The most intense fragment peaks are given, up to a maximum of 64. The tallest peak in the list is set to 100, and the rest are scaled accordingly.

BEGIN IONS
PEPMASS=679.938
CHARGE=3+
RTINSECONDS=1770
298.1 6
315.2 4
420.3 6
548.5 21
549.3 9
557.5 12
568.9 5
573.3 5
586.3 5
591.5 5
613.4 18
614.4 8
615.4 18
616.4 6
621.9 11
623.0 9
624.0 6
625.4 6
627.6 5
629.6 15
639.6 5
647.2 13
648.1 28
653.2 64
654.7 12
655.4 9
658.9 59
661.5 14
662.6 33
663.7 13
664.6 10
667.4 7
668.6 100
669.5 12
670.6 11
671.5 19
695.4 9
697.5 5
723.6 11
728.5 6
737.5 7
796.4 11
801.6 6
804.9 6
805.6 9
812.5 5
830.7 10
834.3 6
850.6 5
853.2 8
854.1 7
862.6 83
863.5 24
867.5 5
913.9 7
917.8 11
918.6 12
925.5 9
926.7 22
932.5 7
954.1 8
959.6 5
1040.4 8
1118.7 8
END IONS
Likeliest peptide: WQDYHHMDETM[+15.9949]QMNR, probability 85% / WQDYHHMDETMQM[+15.9949]NR, probability 15%
Positional isomers that this scan does not fully resolve.
Modifications: oxidation on M11 | Molecular formula: C84H120N26O28S3 | Calculated monoisotopic mass: 2036.7928 Da | Explained intensity: 25% | Bonds covered: 12 of 14 | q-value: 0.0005 | Order taken from the database: M11-Q12, M13-N14
Peak annotations under the best match: {"b2-NH3": 298.1, "b2": 315.2, "y3": 420.3, "b8++": 557.5, "y9++": 586.3, "b9++": 621.9, "y10++": 654.7, "y5": 695.4, "y11++": 723.6, "y6": 796.4, "y12++": 804.9, "y13++": 862.6, "b6": 867.5, "y7": 925.5, "y14++": 926.7, "b14++": 932.5, "y8": 1040.4}

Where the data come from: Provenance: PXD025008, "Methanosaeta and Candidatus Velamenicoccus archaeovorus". Sample conditions: run type: fraction series; organism: Methanosaeta and Candidatus Velamenicoccus archaeovorus (enrichment culture); material: cells; medium: methanogenic medium with limonene as carbon source; fraction: gel slice 10. The digesting enzyme was trypsin. Acquisition: CID on LTQ Orbitrap Velos. The fragment scans are low resolution (about ±0.5 m/z).